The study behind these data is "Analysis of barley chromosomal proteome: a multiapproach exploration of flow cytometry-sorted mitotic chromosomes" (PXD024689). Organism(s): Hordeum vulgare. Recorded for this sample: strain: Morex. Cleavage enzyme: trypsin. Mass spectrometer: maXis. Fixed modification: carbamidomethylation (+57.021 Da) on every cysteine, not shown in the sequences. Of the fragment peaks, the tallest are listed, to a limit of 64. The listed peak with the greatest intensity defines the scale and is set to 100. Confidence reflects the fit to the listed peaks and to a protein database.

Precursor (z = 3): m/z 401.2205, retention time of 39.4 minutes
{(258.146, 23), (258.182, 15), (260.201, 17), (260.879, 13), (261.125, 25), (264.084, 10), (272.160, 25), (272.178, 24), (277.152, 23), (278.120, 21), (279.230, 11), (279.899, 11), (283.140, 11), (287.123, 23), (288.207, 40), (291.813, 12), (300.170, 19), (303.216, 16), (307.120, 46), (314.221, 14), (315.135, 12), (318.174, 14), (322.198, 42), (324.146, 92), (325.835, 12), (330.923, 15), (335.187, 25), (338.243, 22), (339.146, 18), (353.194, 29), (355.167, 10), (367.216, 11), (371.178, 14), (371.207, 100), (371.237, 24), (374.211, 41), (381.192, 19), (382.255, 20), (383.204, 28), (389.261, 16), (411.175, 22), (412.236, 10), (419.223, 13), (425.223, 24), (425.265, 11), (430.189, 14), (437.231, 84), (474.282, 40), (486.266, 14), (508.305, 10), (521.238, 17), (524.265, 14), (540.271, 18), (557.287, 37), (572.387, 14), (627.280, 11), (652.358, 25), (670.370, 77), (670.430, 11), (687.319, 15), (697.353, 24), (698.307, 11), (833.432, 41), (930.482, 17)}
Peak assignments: b3 (272.160) | y3-H2O (353.194) | y3 (371.207) | int LPY (374.211) | int LWH (437.231) | int LWHS (524.265) | y4 (557.287) | y5-H2O (652.358) | y5 (670.370) | int PYLWH (697.353) | y6 (833.432) | y7 (930.482)
Candidate sequences:
1. TGLPYLWHSK - 0.50
2. TGLPYIWHSK - 0.50
Mass alone cannot separate the I and L versions.
Measured neutral mass: 1200.640 Da